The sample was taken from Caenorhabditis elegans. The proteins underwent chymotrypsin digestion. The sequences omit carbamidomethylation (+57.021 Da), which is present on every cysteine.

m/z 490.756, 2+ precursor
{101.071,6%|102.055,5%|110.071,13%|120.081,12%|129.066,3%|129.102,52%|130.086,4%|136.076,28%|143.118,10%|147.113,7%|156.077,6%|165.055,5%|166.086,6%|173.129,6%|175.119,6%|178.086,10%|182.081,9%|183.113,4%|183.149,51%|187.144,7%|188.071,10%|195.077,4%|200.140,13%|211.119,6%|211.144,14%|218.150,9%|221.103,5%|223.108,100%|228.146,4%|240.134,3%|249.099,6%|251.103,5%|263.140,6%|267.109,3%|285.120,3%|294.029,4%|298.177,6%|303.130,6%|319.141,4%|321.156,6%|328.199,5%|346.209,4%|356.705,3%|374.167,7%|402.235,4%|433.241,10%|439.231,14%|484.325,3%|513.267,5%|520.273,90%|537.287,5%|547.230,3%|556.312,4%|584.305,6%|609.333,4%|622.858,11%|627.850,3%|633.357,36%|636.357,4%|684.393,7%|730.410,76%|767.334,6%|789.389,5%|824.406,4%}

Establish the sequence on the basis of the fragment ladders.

For precursor m/z 490.756 and charge 2+: neutral mass 979.497 Da.

y ions in order from the C-terminus, measured from water plus a proton (19.018):
y1 147.113: +128.095 = K
y2 218.150: +71.037 = A
y3 346.209: +128.059 = Q
y4 433.241: +87.032 = S
y5 520.273: +87.032 = S
y6 633.357: +113.084 = L/I
y7 730.410: +97.053 = P
MH+ exceeds the last y ion by 250.09, corresponding to a gap (could be S + Y, in either order)

These steps get as far as <gap 250.09>PLSSQAK, leaving the gaps open. L stands for leucine or isoleucine, which have the same mass.

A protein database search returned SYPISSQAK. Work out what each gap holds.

250.09 Da is SY, whose residues add up to 250.095.
Its calculated mass is 979.497 Da, and the precursor gives 979.497.

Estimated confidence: 99%
Explained peaks: [(101.071, "Q immonium"), (129.102, "y1-H2O+"), (130.086, "y1-NH3+"), (136.076, "Y immonium"), (147.113, "y1+"), (183.149, "PI-CO internal"), (200.140, "y2-H2O+"), (211.144, "PI internal"), (218.150, "y2+"), (223.108, "a2+"), (251.103, "b2+"), (285.120, "SSQ-H2O internal"), (298.177, "PIS internal"), (303.130, "SSQ internal"), (328.199, "y3-H2O+"), (346.209, "y3+"), (356.705, "y7-H2O++"), (374.167, "SSQA internal"), (433.241, "y4+"), (513.267, "PISSQ internal"), (520.273, "y5+"), (584.305, "PISSQA internal"), (633.357, "y6+"), (730.410, "y7+")]